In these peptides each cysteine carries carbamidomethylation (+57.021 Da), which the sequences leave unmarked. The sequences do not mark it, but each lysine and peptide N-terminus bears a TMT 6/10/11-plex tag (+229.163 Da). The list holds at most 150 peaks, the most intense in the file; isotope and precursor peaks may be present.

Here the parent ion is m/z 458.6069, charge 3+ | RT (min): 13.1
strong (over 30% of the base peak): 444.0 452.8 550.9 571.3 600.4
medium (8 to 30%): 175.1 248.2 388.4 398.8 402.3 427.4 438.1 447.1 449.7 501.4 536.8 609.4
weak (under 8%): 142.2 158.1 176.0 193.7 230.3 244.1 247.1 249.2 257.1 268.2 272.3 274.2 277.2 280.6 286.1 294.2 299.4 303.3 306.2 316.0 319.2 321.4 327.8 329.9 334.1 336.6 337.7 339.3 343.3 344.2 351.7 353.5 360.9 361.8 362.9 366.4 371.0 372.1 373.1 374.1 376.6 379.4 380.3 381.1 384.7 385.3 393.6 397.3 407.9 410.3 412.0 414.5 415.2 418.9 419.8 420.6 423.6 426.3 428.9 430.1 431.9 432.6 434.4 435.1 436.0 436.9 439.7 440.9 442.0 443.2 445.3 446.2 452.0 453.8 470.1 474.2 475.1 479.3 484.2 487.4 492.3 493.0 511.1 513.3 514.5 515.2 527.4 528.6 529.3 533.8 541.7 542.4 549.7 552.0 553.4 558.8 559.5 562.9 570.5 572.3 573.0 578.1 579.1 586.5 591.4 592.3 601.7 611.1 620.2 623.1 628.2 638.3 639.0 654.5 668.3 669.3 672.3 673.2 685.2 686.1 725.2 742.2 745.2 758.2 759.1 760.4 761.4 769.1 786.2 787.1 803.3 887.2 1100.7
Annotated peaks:
  175.1 y1 +R
  373.1 y3 +VV
  571.3 y5 +PT
  286.1 y5++
  672.3 y6 +T
  444.0 y8++ +TN
  402.3 b5++
  501.4 b7++ +PT
  550.9 b8++ +V
  600.4 b9++ +V
  158.1 y1-NH3
  257.1 y2-NH3
  452.8 prec-H2O+++
  374.1 y3 iso1
  572.3 y5 iso1
  673.2 y6 iso1
Leading candidate: RTTNTPTVVR
Match confidence: 99%
PTMs: only the fixed ones; Elemental formula: C55[13C]4H105N18[15N]O18; Theoretical neutral mass: 1372.7990 Da; Explained intensity: 46%; Backbone bonds with an ion: 6 of 9; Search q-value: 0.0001; Protein: Host cell factor 1 (Hcfc1, Q61191); Organism: Mus musculus

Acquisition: This sample is of Mus musculus origin. The enzyme used for digestion was trypsin. MS2 fragmentation method: CID. Low-resolution MS/MS; allow 0.5 m/z on fragment masses.